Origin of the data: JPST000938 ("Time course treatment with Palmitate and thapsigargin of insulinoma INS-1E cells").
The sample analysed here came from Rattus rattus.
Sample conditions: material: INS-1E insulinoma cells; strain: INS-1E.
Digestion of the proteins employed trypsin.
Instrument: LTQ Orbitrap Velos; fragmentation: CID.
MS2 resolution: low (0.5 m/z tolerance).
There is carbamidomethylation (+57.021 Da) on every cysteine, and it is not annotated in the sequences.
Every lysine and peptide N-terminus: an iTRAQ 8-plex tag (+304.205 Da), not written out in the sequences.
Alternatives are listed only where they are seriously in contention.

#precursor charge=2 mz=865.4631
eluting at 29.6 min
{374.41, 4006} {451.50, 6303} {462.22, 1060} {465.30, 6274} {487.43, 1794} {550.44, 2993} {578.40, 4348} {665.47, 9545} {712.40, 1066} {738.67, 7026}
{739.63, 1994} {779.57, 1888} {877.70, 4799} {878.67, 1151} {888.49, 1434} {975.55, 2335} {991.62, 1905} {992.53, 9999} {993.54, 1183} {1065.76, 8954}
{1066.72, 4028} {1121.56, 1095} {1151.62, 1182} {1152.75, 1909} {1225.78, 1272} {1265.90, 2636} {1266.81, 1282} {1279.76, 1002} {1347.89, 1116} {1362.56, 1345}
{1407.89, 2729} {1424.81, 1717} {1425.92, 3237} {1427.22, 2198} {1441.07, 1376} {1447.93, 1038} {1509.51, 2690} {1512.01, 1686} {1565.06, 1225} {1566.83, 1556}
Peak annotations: y1 = 451.50; b1 = 465.30; y2 or a2 = 550.44; b2 = 578.40; b3 = 665.47; y4 = 738.67; y4 M+1 = 739.63; b5 = 877.70; b5 M+1 = 878.67; b6 = 992.53; b6 M+1 = 993.54; y7 = 1065.76; y7 M+1 = 1066.72; y8 = 1152.75; y9 = 1265.90; y9 M+1 = 1266.81; b9 = 1279.76
Assignment: CLSPDDSTVK (confidence 99%)
Formula: C59[13C]14H124N18[15N]2O25S | Monoisotopic mass: 1728.9178 Da | Explained intensity: 65% | Bond coverage: 6 of 9 | Neutral mass: 1728.912 Da | Order not fixed by the main ion series: P4-D5, S7-V9